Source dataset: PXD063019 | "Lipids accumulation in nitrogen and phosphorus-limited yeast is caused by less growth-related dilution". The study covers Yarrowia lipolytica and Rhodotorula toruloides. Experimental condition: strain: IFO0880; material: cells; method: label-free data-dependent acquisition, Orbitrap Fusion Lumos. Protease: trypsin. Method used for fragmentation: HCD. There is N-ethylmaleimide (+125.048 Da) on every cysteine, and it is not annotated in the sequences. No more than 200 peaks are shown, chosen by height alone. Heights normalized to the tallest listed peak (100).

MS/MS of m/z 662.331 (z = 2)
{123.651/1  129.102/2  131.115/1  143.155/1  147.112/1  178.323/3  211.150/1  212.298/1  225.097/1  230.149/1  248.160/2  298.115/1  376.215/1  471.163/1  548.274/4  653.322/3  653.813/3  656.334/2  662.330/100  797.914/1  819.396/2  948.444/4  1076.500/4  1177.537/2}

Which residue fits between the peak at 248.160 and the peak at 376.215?
For a gap of 128.055, the match is glutamine (Q), with residue mass 128.059.

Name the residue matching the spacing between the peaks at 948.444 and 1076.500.
Gap: 128.056 | Match: glutamine (Q) | Residue mass: 128.059

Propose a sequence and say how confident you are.
1. IDREAAYEQTK (99%)

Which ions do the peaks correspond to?
662.330 precursor++; 948.444 b(8)+; 1076.500 b(9)+; 548.274 y(9)++; 653.322 precursor-H2O++; 653.813 precursor-NH3++; 819.396 b(7)+; 129.102 y(1)-H2O+; 1177.537 b(10)+; 656.334 b(6)+; 248.160 y(2)+; 147.112 y(1)+; 376.215 y(3)+; 230.149 y(2)-H2O+

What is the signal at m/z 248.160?
That's y(2)+ at m/z 248.160, in other words the last 2 residues (TK), charge 1+.

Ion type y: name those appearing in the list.
y1, y2, y3 and y9.

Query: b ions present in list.
b6, b7, b8, b9 and b10.